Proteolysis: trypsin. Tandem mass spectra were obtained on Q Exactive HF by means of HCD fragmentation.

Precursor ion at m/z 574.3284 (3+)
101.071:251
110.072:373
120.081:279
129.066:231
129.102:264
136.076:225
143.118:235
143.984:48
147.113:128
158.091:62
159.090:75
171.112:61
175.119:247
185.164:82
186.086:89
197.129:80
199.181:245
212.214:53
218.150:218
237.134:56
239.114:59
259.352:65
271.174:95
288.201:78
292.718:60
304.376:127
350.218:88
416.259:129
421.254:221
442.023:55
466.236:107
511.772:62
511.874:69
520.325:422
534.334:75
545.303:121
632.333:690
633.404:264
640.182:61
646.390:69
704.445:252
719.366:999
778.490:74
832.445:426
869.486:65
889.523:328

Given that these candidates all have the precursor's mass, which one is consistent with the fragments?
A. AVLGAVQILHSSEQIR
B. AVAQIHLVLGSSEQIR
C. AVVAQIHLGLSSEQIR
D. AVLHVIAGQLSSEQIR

AVLHVIAGQLSSEQIR, choice D. Counting the matched b and y ions gives 7 for A, 7 for B, 9 for C and 13 for D.

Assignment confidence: confident
Annotated peaks: 101.071 -> imm Q; 110.072 -> imm H; 129.066 -> int. AG; 143.118 -> a2; 158.091 -> y1-NH3; 171.112 -> b2; 175.119 -> y1; 186.086 -> int. GQ; 237.134 -> int. HV; 271.174 -> y2-NH3; 288.201 -> y2; 350.218 -> int. VLH; 416.259 -> y3; 421.254 -> b4; 520.325 -> b5; 545.303 -> y4; 632.333 -> y5; 633.404 -> b6; 704.445 -> b7; 719.366 -> y6; 832.445 -> y7; 889.523 -> b9